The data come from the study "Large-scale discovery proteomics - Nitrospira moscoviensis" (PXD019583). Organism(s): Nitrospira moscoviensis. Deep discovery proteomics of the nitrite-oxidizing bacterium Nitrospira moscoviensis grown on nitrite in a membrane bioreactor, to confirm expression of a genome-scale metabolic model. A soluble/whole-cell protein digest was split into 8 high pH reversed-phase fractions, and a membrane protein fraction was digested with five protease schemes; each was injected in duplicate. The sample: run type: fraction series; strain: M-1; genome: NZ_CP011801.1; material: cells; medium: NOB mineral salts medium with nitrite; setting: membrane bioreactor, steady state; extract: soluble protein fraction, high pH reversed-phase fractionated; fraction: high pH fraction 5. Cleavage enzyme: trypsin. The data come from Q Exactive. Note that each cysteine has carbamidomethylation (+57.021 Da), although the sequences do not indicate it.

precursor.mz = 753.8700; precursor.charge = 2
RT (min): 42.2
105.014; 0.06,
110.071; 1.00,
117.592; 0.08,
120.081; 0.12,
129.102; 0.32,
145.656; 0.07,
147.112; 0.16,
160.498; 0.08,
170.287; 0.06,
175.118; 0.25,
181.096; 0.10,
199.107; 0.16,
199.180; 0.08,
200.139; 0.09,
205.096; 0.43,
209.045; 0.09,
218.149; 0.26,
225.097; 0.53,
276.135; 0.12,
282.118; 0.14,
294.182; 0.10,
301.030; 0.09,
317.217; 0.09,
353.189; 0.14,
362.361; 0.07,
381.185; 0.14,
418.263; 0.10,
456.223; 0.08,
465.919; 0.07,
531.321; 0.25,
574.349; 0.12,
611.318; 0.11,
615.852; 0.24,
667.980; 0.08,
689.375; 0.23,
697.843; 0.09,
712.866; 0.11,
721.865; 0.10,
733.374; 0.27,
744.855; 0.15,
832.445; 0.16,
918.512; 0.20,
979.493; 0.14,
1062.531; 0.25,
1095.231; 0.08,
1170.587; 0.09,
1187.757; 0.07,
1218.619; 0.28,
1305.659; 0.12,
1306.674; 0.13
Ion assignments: y1 175.118; y5 531.321; y7 733.374; y8 832.445; b2 225.097; b3 282.118; b4 381.185; a4 353.189; parent-CH4SO^2+ 721.865; parent-H2O^2+ 744.855; imm H 110.071; imm F 120.081
Rank 1: HSGVM(ox)FVSDVAVSR
Confidence in the match: 0.99
Modifications: oxidation on M5 | Precursor error: -2.8 ppm | Matched intensity: 39% | Bonds covered: 7 of 13 | Neutral mass: 1505.725 Da
Probable co-eluting peptide: FGAPTITKDGVTVAK/2 at m/z 752.92, with y1 147.112; b2 205.096; y2 218.149; y3 317.217; y4 418.263; y6 574.349; y7 689.375